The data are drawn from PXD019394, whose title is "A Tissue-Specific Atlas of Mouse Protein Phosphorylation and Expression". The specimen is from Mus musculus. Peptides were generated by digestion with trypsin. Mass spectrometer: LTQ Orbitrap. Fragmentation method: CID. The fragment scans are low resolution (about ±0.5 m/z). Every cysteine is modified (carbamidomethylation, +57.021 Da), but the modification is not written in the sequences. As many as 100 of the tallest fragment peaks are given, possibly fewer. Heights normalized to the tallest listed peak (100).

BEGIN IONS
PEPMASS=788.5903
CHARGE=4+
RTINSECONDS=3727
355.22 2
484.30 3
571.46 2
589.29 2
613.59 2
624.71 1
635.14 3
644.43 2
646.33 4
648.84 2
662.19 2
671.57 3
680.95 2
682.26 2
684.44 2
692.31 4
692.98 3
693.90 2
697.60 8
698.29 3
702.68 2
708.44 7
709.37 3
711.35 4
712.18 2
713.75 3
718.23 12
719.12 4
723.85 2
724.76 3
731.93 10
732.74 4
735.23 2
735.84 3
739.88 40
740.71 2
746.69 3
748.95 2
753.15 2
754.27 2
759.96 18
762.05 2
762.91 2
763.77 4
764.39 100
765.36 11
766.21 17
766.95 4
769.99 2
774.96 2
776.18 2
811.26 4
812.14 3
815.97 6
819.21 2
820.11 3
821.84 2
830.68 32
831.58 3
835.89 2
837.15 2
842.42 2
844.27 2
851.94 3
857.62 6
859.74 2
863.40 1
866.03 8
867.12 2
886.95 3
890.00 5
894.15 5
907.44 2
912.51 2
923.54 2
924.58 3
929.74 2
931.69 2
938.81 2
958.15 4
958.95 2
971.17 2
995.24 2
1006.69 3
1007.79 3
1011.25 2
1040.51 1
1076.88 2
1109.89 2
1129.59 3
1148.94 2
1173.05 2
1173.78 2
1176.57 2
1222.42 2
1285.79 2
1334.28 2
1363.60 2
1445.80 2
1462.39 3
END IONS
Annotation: [(708.44, "y6"), (766.21, "y13^2"), (830.68, "y14^2"), (866.03, "y15^2"), (484.30, "b4"), (811.26, "b13^2"), (1173.05, "b19^2"), (912.51, "b8-H3PO4"), (662.19, "b11-H3PO4^2"), (697.60, "b12-H3PO4^2"), (764.39, "precursor-H3PO4^4"), (709.37, "y6 iso1")]
Top hit: LKLEDDS(ph)EES(ph)DAEFDEGFKVPGFLFK 99%
Precursor mass error: -2.5 ppm; Explained intensity: 39%; Bond coverage: 6 of 25; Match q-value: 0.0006; From protein: DNA excision repair protein ERCC-6 (Ercc6, F8VPZ5); Species: Mus musculus; Neutral mass: 3150.332 Da; Stretches of unproven order: L1-E4, D5-D11, F14-K19, P21-K26